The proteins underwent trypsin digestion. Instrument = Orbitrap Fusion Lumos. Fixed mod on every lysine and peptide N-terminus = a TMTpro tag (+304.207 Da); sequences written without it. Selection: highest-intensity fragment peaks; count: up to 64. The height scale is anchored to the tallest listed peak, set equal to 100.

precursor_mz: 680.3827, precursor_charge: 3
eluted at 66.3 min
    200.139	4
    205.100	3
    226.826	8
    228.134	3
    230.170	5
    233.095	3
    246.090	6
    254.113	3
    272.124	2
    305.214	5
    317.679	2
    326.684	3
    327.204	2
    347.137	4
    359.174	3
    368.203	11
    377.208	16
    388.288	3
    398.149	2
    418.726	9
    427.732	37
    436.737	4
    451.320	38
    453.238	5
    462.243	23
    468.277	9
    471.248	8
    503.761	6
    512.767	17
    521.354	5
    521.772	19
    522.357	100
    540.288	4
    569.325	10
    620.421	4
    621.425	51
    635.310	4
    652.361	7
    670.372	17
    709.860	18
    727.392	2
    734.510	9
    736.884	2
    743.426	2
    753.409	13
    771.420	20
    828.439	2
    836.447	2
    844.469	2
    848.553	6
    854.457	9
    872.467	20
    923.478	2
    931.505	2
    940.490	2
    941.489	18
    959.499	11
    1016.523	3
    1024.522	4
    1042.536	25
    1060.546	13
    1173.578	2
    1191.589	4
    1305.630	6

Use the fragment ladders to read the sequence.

The precursor ion (m/z 680.3827, charge 3+) has a neutral mass of 2038.126 Da.

Stepping through the y ions from the C-terminus, beginning from water plus a proton (19.018):
y1 451.320: +432.302 = K(+304.21)
y2 522.357: +71.037 = A
y3 621.425: +99.068 = V
y4 734.510: +113.085 = L/I
y5 848.553: +114.043 = N
Between the last y ion and the whole peptide (MH+): 1190.58 = a gap of unknown composition

b ions: N-terminus first, starting mass one proton (1.007):
b1 468.277: +467.270 = Y with the terminal +304.21
b2 569.325: +101.048 = T
b3 670.372: +101.047 = T
b4 771.420: +101.048 = T
b5 872.467: +101.047 = T
b6 959.499: +87.032 = S
b7 1060.546: +101.047 = T
b8 1191.589: +131.043 = M
b9 1305.630: +114.041 = N

Result: YTTTTSTMNLVAK, 2038.127 Da (calculated). Note that the steps do not separate L from I.

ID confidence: very high, 99%
Peak assignments: 522.36 -> y2, 621.43 -> y3, 451.32 -> y1, 1042.54 -> b7-H2O, 771.42 -> b4, 872.47 -> b5, 941.49 -> b6-H2O, 670.37 -> b3, 753.41 -> b4-H2O, 1060.55 -> b7, 959.50 -> b6, 569.33 -> b2, 734.51 -> y4, 854.46 -> b5-H2O, 468.28 -> b1, 652.36 -> b3-H2O, 848.55 -> y5, 1305.63 -> b9, 246.09 -> int MN, 305.21 -> tag ion, 200.14 -> int NL-CO, 1191.59 -> b8, 347.14 -> int TMN, 205.10 -> int TM-CO, 228.13 -> int NL, 233.10 -> int TM, 359.17 -> int MNL, 327.20 -> int NLV, 1173.58 -> b8-H2O, 727.39 -> y11-NH3(2+), 844.47 -> a5, 743.43 -> a4, 931.51 -> a6